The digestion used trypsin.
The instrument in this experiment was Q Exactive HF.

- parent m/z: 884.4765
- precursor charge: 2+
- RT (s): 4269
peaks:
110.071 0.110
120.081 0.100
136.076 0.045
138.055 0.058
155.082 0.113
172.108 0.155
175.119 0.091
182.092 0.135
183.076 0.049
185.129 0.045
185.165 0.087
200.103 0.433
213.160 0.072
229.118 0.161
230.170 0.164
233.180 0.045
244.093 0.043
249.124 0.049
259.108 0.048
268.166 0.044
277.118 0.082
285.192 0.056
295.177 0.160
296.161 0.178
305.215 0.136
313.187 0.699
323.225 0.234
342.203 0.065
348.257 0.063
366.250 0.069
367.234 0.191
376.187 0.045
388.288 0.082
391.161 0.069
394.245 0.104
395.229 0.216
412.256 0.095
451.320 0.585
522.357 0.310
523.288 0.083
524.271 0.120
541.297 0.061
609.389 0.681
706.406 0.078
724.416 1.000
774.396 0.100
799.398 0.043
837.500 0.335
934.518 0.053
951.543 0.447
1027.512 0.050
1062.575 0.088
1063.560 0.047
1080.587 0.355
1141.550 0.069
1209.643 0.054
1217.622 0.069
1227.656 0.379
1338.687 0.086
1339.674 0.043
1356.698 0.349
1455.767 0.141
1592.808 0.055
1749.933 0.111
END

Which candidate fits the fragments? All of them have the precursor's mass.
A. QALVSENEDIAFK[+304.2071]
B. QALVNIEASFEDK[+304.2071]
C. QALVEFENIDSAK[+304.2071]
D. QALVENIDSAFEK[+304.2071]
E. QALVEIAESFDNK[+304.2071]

Answer: C
b and y ions matched: 6 for A, 6 for B, 14 for C, 8 for D and 8 for E.

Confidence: 99%
Ions assigned:
| m/z | ion |
|---|---|
| 120.081 | imm(F) |
| 172.108 | a2 |
| 182.092 | b2-H2O |
| 183.076 | b2-NH3 |
| 185.129 | internal-AL |
| 185.165 | internal-LV-CO |
| 200.103 | b2 |
| 213.160 | internal-LV |
| 229.118 | internal-VE |
| 244.093 | internal-EN |
| 249.124 | internal-EF-CO |
| 259.108 | internal-EF-H2O |
| 277.118 | internal-EF |
| 285.192 | a3 |
| 295.177 | b3-H2O |
| 296.161 | b3-NH3 |
| 305.215 | intact tag |
| 313.187 | b3 |
| 342.203 | internal-LVE |
| 376.187 | internal-VEF |
| 391.161 | internal-FEN |
| 394.245 | b4-H2O |
| 395.229 | b4-NH3 |
| 412.256 | b4 |
| 451.320 | y1 |
| 522.357 | y2 |
| 523.288 | b5-H2O |
| 524.271 | b5-NH3 |
| 541.297 | b5 |
| 609.389 | y3 |
| 706.406 | y4-H2O |
| 724.416 | y4 |
| 799.398 | b7-H2O |
| 837.500 | y5 |
| 934.518 | y6-NH3 |
| 951.543 | y6 |
| 1027.512 | b9-NH3 |
| 1062.575 | y7-H2O |
| 1063.560 | y7-NH3 |
| 1080.587 | y7 |
| 1141.550 | b10-H2O |
| 1209.643 | y8-H2O |
| 1227.656 | y8 |
| 1338.687 | y9-H2O |
| 1339.674 | y9-NH3 |
| 1356.698 | y9 |
| 1455.767 | y10 |